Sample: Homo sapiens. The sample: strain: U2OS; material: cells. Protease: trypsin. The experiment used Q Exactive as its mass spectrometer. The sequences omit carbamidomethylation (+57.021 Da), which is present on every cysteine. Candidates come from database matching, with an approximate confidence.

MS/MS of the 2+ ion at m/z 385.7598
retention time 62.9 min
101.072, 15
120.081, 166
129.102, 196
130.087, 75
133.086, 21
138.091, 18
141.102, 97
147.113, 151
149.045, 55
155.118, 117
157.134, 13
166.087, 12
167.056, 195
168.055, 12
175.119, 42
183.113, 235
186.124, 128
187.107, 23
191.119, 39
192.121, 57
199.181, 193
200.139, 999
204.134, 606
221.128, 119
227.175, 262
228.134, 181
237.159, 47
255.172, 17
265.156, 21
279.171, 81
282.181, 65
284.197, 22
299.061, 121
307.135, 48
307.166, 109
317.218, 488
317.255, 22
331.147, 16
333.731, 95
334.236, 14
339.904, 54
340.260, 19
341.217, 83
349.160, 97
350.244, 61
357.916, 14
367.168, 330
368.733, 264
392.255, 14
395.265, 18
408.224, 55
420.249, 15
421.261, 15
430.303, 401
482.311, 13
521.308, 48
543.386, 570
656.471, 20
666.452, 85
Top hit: NLLLLGK
Posterior probability: 85%
Could also be: NLLILGK [10%]
I/L variants: identical fragment masses.
PTMs: none
Formula: C36H67N9O9
Calculated monoisotopic mass: 769.5062 Da
Bond coverage: 6 of 6
Residues the ladder does not order: none
Assignments (best match): 147.113 -> y1; 204.134 -> y2; 317.218 -> y3; 430.303 -> y4; 543.386 -> y5; 656.471 -> y6; 228.134 -> b2; 341.217 -> b3; 129.102 -> y1-H2O; 130.087 -> y1-NH3; 186.124 -> y2-H2O; 187.107 -> y2-NH3; 200.139 -> a2; 199.181 -> int LL-CO; 227.175 -> int LL; 284.197 -> int LLG; 340.260 -> int LLL